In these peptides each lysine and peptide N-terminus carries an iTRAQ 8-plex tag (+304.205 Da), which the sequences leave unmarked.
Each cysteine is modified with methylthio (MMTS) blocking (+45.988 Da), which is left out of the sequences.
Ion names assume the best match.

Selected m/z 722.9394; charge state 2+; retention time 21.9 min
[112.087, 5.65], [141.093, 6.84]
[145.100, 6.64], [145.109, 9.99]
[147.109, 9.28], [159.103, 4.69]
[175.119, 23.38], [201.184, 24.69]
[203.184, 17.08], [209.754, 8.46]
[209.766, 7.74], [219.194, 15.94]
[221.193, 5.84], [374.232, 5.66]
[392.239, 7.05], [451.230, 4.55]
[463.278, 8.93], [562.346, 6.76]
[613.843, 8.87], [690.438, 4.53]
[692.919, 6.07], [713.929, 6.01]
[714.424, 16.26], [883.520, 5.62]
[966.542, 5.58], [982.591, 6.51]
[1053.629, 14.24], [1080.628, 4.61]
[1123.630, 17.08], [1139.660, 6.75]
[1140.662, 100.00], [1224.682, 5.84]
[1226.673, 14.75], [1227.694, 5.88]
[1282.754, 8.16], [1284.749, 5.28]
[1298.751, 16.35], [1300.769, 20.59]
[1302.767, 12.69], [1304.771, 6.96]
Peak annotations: y1 175.12, y3 451.23, y4 883.52, y5 982.59, y6 1053.63, b1 392.24, b2 463.28, b3 562.35, precursor-H2O^2 713.93, precursor-NH3^2 714.42, immonium R-NH3 112.09
Call: SAVKFER
Probability: 0.98
Precursor mass error: -1.2 ppm
Matched intensity: 22%
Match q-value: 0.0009
Observed mass: 1443.864 Da
Order not fixed by the main ion series: F5-E6

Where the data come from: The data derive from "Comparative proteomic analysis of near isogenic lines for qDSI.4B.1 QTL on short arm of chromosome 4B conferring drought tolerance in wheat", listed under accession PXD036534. The biological material was derived from Triticum aestivum. Sample details: strain: near-isogenic line pair qDSI.4B.1-8; material: flag leaf; time: 7 days after anthesis; fraction: 8. The sample was digested using trypsin. The instrument was Q Exactive HF.